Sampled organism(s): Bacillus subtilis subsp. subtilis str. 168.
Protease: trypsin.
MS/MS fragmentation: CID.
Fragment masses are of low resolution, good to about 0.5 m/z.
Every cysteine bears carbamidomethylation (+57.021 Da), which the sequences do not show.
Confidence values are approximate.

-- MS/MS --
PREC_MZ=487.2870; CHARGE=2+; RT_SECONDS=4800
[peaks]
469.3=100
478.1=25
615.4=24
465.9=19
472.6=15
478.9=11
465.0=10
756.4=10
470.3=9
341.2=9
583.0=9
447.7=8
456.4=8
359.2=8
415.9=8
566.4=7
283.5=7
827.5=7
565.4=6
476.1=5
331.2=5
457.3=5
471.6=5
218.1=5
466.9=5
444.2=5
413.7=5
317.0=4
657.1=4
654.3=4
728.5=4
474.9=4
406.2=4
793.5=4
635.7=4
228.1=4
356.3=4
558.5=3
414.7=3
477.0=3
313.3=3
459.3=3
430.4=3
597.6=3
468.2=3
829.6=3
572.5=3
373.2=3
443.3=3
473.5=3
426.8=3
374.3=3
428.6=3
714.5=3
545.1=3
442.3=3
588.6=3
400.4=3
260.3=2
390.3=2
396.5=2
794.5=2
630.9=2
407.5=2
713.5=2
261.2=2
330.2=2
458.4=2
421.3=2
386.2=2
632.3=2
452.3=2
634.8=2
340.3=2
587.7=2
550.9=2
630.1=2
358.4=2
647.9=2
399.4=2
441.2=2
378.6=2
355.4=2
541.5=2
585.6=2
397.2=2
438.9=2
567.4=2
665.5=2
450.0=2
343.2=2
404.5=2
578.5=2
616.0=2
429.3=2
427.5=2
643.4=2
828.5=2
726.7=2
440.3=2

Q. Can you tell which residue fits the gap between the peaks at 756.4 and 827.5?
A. Spacing 71.1 -> alanine (A), residue mass 71.0.

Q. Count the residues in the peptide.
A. 9 residues in total.

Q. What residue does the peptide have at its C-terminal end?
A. Lysine, i.e. K.

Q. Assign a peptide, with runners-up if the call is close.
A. [+43.0058]-TTIGQLVAK - 90%

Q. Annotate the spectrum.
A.
- b2-H2O, 228.1
- a3, 331.2
- b3-H2O, 341.2
- b3, 359.2
- precursor-H2O 2+, 478.1
- y6, 615.4
- b7, 756.4
- b8, 827.5
- b8 isotope, 828.5

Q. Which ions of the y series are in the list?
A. y6.

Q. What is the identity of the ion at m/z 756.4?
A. The peak at m/z 756.4 is the ion b7, which here means the first 7 residues (TTIGQLV), charge 1+.

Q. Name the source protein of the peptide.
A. Shikimate kinase (aroK, P37944), residues 25 to 33.

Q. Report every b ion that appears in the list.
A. b3, b7 and b8.